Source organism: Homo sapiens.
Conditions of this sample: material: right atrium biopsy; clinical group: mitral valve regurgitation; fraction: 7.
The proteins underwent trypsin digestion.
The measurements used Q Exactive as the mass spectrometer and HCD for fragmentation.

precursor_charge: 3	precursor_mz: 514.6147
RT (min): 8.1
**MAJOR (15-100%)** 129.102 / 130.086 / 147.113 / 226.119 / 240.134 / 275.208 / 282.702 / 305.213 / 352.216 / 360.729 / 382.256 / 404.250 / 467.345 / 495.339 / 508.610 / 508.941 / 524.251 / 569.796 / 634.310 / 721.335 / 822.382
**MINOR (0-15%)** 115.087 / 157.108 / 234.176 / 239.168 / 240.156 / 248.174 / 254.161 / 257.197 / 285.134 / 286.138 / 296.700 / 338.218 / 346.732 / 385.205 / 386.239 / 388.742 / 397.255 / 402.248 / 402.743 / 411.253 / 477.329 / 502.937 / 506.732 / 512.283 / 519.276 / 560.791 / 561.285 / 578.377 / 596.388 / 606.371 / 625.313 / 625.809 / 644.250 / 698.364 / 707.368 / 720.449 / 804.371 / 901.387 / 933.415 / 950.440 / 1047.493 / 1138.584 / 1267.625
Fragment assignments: 129.102 = y1-H2O, 130.086 = y1-NH3, 147.113 = y1, 226.119 = PQ internal, 239.168 = b4-H2O 2+, 248.174 = b4 2+, 254.161 = b2, 257.197 = y2-H2O, 275.208 = y2, 296.700 = b5 2+, 352.216 = b6-NH3 2+, 360.729 = b6 2+, 382.256 = b3, 386.239 = y3-H2O, 402.248 = b7-H2O 2+, 402.743 = b7-NH3 2+, 404.250 = y3, 411.253 = b7 2+, 467.345 = a4, 477.329 = b4-H2O, 495.339 = b4, 508.610 = p-H2O 3+, 508.941 = p-NH3 3+, 512.283 = b9 2+, 519.276 = y4, 524.251 = y9 2+, 560.791 = b10-H2O 2+, 561.285 = b10-NH3 2+, 569.796 = b10 2+, 625.313 = b11-H2O 2+, 625.809 = b11-NH3 2+, 644.250 = PQTSDD internal, 698.364 = b12 2+, 720.449 = b6, 721.335 = y6, 804.371 = y7-H2O, 822.382 = y7, 933.415 = y8-NH3, 950.440 = y8, 1047.493 = y9, 1138.584 = b10, 1267.625 = b11
Peptide: RPKLPQTSDDEKK
Probability: 99%
Formula: C65H112N20O23 | Mass error: +0.9 ppm | Bond coverage: 10 of 12 | Measured neutral mass: 1540.822 Da